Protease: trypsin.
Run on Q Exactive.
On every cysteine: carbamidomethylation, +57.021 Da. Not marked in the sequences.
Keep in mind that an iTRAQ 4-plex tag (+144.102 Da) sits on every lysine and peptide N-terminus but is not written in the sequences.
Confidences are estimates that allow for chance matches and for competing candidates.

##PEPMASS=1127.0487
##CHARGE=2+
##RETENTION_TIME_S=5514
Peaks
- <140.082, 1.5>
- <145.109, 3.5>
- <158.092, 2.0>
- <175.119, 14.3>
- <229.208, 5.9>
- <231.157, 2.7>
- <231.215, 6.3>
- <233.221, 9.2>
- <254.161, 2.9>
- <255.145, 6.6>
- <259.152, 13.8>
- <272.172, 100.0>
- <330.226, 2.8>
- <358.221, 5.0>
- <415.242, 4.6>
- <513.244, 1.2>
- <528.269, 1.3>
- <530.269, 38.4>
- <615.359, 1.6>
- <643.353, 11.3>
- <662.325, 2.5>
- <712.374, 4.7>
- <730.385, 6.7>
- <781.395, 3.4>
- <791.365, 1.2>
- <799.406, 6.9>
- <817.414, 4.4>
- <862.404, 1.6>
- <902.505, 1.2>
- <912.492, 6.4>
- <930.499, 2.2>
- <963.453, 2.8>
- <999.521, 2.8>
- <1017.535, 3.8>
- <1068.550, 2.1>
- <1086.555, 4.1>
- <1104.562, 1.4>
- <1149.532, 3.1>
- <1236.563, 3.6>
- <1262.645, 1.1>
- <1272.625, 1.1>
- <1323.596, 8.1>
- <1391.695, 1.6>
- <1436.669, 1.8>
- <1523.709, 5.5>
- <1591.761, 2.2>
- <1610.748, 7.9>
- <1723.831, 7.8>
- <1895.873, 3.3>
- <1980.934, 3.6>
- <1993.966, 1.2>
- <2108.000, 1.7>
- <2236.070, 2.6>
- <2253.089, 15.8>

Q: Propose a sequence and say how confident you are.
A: NVGDLSSLSSWTAEQFDPR (0.99)

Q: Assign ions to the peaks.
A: 145.109: whole tag | 158.092: y1-17 | 175.119: y1 | 231.157: a1 | 254.161: y2-18 | 255.145: y2-17 | 259.152: b1 | 272.172: y2 | 330.226: a2 | 358.221: b2 | 415.242: b3 | 513.244: b4-17 | 530.269: b4 | 615.359: a5 | 643.353: b5 | 662.325: y5 | 712.374: b6-18 | 730.385: b6 | 791.365: y6 | 799.406: b7-18 | 817.414: b7 | 862.404: y7 | 902.505: a8 | 912.492: b8-18 | 930.499: b8 | 963.453: y8 | 999.521: b9-18 | 1017.535: b9 | 1086.555: b10-18 | 1104.562: b10 | 1149.532: y9 | 1236.563: y10 | 1272.625: b11-18 | 1323.596: y11 | 1391.695: b12 | 1436.669: y12 | 1523.709: y13 | 1591.761: b14 | 1610.748: y14 | 1723.831: y15 | 1895.873: y17 | 2253.089: prec

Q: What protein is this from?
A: Alpha-hydroxy-acid oxidizing protein (lldA, A0A1D3FAU6), residues 218 to 236; it is shared, with other genes numbering 1.

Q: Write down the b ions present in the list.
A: b1, b2, b3, b4, b5, b6, b7, b8, b9, b10, b12 and b14.

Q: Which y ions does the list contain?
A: y1, y2, y5, y6, y7, y8, y9, y10, y11, y12, y13, y14, y15 and y17.

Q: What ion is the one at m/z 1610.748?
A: m/z 1610.748 is identified as y14, representing the last 14 residues (SSLSSWTAEQFDPR), charge 1+.